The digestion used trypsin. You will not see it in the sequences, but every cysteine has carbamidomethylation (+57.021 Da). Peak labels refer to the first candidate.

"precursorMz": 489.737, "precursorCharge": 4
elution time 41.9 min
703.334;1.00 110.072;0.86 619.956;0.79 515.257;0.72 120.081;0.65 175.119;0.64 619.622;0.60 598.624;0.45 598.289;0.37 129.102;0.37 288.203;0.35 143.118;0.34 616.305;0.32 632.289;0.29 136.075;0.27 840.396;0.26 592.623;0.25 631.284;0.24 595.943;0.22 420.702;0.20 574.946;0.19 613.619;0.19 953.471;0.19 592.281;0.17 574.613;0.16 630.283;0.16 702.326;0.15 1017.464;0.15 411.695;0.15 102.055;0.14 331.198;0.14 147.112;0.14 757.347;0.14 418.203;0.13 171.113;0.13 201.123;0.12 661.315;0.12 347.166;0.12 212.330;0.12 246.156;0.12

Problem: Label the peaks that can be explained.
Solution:
mz,ion
703.334,y7
110.072,immonium H
619.956,y17 3+ isotope
515.257,y5
175.119,y1
619.622,y17 3+
598.289,y6-H2O
143.118,a2
616.305,y6
840.396,y8
595.943,y16 3+
420.702,y8 2+
953.471,y9
411.695,y8-H2O 2+
102.055,immonium E
418.203,y4
171.113,b2
347.166,y3

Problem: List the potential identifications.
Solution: VADRSPTEM(ox)LHSTPAGDR
P(correct): 0.99

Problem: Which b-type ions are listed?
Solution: b2.

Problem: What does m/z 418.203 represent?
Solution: Peak m/z 418.203 -> y4: the last 4 residues (AGDR), charge 1+.